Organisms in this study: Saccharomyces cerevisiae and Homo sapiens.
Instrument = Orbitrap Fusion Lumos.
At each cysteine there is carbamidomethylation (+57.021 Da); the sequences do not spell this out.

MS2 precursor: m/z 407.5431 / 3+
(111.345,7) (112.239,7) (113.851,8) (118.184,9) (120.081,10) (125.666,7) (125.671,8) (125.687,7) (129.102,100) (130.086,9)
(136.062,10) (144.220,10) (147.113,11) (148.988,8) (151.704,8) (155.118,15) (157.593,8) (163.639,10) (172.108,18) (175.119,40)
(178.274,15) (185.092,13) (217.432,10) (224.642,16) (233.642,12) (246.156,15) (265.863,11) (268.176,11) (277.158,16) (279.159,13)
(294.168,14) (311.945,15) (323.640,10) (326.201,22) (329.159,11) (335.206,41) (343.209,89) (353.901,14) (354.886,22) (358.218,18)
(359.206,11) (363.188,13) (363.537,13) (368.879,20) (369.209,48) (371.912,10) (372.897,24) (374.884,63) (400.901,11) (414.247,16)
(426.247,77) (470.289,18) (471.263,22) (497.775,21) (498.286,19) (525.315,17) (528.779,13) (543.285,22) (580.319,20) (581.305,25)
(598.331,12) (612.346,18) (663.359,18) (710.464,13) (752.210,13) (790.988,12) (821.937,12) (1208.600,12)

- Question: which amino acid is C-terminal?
  R, that is, arginine.

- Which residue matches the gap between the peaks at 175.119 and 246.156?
  They sit 71.037 apart, and that matches alanine (A) (residue mass 71.037).

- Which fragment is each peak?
  y3 343.21 | y4-H3PO4 426.25 | p-H3PO4^3+ 374.88 | y1 175.12 | b5-NH3 581.31 | y9-H3PO4^2+ 497.78 | b5-H2O 580.32 | y6-H3PO4 612.35 | y3^2+ 172.11 | y5-H3PO4 525.32 | b3 414.25 | y2 246.16 | b5 598.33 | b2-NH3 268.18

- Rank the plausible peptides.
  KREPSVT[Phospho]PAR (near certain, 99%)